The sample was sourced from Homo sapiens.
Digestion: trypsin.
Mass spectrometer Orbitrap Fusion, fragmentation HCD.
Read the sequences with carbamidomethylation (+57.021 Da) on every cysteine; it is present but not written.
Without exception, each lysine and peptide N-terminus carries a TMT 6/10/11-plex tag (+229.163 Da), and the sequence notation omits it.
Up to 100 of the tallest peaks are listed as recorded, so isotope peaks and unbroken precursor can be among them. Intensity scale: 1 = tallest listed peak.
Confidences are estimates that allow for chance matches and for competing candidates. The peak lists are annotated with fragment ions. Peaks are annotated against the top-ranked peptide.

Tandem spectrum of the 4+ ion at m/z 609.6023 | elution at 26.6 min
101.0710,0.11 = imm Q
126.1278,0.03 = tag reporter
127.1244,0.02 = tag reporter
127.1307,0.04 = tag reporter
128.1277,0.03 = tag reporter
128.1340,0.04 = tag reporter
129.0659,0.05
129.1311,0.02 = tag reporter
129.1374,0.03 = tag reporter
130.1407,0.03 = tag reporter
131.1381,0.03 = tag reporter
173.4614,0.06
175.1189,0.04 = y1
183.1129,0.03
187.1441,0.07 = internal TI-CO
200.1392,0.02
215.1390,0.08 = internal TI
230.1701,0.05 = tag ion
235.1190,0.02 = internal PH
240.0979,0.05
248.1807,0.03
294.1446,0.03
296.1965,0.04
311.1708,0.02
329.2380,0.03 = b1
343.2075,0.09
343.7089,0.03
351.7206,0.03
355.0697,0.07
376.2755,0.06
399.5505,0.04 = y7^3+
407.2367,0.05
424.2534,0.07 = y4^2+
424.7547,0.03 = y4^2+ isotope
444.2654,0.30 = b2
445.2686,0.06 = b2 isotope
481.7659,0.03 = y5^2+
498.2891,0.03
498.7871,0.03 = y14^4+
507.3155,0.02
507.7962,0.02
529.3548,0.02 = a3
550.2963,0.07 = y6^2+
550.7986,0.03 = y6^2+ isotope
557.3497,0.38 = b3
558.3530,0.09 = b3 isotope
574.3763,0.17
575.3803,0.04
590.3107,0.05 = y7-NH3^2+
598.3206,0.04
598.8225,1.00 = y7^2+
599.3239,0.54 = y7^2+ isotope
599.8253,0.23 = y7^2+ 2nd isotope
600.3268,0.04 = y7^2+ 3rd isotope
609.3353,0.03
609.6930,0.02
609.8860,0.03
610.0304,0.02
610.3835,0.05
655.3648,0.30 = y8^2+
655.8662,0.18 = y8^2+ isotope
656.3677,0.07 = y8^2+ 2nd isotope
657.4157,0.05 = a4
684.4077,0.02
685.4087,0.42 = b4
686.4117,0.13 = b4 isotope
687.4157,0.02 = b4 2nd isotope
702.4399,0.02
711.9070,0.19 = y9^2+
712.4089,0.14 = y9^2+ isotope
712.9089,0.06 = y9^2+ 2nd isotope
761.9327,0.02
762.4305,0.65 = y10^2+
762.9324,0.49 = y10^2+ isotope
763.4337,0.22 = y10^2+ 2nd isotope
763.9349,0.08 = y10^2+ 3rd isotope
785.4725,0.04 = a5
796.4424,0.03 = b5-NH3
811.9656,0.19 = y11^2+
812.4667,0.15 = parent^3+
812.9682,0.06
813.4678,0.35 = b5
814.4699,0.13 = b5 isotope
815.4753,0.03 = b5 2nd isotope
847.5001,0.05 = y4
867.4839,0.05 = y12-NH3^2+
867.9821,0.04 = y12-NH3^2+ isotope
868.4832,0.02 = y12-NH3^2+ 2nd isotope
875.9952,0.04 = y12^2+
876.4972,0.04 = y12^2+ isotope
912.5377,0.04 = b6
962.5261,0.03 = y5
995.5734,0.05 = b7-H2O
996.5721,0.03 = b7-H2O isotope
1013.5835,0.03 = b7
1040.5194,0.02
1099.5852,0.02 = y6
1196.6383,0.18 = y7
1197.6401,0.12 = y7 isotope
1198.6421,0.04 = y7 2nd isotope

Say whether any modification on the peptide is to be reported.
None.

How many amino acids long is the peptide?
Its length is 16 residues.

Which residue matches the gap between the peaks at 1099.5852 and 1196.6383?
The observed gap, 97.0531, agrees with the residue mass of proline (P), 97.0528.

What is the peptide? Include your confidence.
VDLQQVTIIPHDEWKR
Confidence in the match: 0.99